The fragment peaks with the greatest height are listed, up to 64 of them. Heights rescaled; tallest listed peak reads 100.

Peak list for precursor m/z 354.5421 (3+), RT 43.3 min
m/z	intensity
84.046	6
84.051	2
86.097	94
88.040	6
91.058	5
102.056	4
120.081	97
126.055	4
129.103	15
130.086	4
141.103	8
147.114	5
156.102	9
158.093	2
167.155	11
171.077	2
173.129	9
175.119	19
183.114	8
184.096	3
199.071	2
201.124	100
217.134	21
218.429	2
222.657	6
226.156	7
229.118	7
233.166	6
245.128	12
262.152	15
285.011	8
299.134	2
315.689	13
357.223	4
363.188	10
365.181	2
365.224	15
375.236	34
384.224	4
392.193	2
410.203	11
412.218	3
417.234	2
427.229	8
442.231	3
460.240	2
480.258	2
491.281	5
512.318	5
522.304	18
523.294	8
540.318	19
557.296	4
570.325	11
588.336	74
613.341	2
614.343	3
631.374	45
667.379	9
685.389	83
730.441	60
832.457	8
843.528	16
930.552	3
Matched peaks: y1 +R at 175.119; y2 +S at 262.152; y3 +I at 375.236; y4 +F at 522.304; b2 +KP at 226.156; b4 +SN at 427.229; b5 +I at 540.318; y1-NH3 at 158.093; y2-NH3 at 245.128; y3-H2O at 357.223; b4-NH3 at 410.203; b5-NH3 at 523.294; a5 at 512.318; int PSN at 299.134; int PSNI at 412.218; immonium L/I at 86.097; immonium F at 120.081
Candidate: KPSNIFISR
Estimated probability: 0.99
Observed mass: 1060.604 Da

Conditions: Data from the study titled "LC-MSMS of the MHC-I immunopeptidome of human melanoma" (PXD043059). Organism: Homo sapiens. Sample details: extract: MHC class I immunoprecipitated peptides. Take into account that no protease digestion was applied to these peptides. Measurements were performed with orbitrap as the instrument.